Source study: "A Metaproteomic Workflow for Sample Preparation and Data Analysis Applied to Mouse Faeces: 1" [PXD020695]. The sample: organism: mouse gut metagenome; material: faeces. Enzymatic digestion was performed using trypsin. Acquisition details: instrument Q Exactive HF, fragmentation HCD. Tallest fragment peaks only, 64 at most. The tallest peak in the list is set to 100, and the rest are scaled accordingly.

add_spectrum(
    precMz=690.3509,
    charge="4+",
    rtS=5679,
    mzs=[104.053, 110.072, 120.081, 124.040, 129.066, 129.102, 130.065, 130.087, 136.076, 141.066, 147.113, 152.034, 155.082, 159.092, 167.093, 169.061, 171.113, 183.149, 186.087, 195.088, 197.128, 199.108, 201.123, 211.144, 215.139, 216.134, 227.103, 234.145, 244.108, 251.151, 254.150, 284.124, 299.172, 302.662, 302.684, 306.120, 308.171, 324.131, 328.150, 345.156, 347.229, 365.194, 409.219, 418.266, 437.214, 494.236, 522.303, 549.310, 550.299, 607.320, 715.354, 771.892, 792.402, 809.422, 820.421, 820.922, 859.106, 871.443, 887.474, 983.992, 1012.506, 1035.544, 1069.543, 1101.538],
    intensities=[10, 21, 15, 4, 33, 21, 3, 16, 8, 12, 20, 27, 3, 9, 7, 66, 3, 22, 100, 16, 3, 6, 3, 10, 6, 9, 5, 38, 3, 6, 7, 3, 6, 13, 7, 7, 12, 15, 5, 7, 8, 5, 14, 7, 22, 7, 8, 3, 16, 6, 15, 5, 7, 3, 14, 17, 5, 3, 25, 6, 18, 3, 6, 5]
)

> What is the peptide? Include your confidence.
GQLEGHLGPETPLAMDRFPYMALSK
Chance of being right: 99%

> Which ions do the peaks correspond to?
* 147.113 = y1
* 234.145 = y2
* 347.229 = y3
* 418.266 = y4
* 549.310 = y5
* 809.422 = y7
* 715.354 = y12^2
* 771.892 = y13^2
* 820.421 = y14^2
* 983.992 = y17^2
* 1012.506 = y18^2
* 186.087 = b2
* 299.172 = b3
* 792.402 = b8
* 129.102 = y1-H2O
* 130.087 = y1-NH3
* 216.134 = y2-H2O
* 201.123 = y4-NH3^2
* 169.061 = b2-NH3
* 1101.538 = b11-H2O
* 155.082 = int GP
* 167.093 = int GH-CO
* 171.113 = int LG
* 183.149 = int PL-CO
* 195.088 = int GH
* 199.108 = int TP
* 211.144 = int PL
* 227.103 = int PE
* 251.151 = int HL
* 284.124 = int GPE
* 306.120 = int EGH-H2O
* 308.171 = int GHL
* 324.131 = int EGH
* 328.150 = int PET
* 365.194 = int GHLG
* 437.214 = int LEGH
* 104.053 = imm. M
* 110.072 = imm. H
* 120.081 = imm. F
* 136.076 = imm. Y
* 820.922 = y14^2+i

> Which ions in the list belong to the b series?
b2, b3 and b8.